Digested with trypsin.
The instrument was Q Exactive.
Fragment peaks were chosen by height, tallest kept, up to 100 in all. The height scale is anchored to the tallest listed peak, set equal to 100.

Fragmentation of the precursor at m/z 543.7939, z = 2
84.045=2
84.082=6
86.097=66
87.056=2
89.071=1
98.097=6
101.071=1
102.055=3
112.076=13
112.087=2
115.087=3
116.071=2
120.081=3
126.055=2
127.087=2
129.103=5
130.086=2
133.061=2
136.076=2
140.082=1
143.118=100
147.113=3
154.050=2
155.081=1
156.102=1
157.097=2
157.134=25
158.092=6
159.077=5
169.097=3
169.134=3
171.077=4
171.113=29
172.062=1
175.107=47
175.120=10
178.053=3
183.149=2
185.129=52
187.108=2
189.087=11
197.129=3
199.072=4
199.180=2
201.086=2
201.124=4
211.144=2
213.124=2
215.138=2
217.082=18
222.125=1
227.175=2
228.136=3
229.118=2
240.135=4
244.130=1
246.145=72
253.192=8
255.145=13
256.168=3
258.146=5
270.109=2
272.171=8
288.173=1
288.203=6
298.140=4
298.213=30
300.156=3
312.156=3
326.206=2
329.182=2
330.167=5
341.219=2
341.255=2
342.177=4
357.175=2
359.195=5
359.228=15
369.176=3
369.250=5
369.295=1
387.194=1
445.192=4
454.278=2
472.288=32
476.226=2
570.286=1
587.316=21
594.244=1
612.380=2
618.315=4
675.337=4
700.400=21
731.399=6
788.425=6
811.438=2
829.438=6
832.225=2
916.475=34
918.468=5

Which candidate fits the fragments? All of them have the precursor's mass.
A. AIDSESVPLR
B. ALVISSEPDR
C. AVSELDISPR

Choice C (AVSELDISPR). The matched b and y ions number 6 for A, 4 for B and 9 for C.

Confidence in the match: 99%
Fragment matches:
| m/z | ion |
|---|---|
| 175.120 | y1 |
| 272.171 | y2 |
| 472.288 | y4 |
| 587.316 | y5 |
| 700.400 | y6 |
| 829.438 | y7 |
| 916.475 | y8 |
| 171.113 | b2 |
| 258.146 | b3 |
| 158.092 | y1-NH3 |
| 255.145 | y2-NH3 |
| 342.177 | y3-NH3 |
| 454.278 | y4-H2O |
| 570.286 | y5-NH3 |
| 811.438 | y7-H2O |
| 240.135 | b3-H2O |
| 369.176 | b4-H2O |
| 143.118 | a2 |
| 169.097 | VS-H2O internal |
| 187.108 | VS internal |
| 189.087 | SE-CO internal |
| 199.072 | SE-H2O internal |
| 201.124 | IS internal |
| 217.082 | SE internal |
| 229.118 | LD internal |
| 312.156 | SEL-H2O internal |
| 330.167 | SEL internal |
| 445.192 | SELD internal |
| 84.045 | immonium E-H2O |
| 86.097 | immonium L/I |
| 102.055 | immonium E |
| 112.087 | immonium R-NH3 |